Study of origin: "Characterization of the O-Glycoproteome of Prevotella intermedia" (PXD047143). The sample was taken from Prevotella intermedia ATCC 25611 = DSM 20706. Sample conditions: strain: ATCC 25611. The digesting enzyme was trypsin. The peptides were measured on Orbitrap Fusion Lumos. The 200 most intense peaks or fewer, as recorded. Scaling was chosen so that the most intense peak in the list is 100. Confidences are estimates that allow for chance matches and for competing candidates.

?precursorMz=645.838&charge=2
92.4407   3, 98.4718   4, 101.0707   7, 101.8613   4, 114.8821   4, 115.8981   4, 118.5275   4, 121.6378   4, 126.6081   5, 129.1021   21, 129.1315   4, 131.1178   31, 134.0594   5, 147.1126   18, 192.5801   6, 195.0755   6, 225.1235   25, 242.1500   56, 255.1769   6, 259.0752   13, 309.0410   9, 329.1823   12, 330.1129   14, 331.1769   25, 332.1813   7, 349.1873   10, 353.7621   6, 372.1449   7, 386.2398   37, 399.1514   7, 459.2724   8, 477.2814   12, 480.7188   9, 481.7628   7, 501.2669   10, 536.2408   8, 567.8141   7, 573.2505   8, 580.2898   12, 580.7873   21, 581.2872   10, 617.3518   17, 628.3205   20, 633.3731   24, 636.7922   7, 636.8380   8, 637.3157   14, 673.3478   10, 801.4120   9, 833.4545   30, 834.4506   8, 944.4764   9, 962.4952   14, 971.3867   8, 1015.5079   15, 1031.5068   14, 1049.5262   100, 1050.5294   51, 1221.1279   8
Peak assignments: immonium Q (101.07), y1-H2O (129.10), y1 (147.11), b2-NH3 (225.12), b2 (242.15), b3 (329.18), y2-H2O (331.18), y2-H2O M+1 (332.18), y2 (349.19), y3-H2O (459.27), y3 (477.28), y10-H2O++ (580.29), y10-NH3++ (580.79), y10-NH3++ M+1 (581.29), y5 (633.37), precursor-H2O++ (636.84), y7 (833.45), y7 M+1 (834.45), y8-H2O (944.48), y8 (962.50), y9-H2O (1031.51), y9 (1049.53), y9 M+1 (1050.53)
Proposed sequence: LQSEAEGVKW(+15.99)K - 90%
Modified residues: oxidation on W10; Monoisotopic mass: 1289.6616 Da; Matched intensity: 59%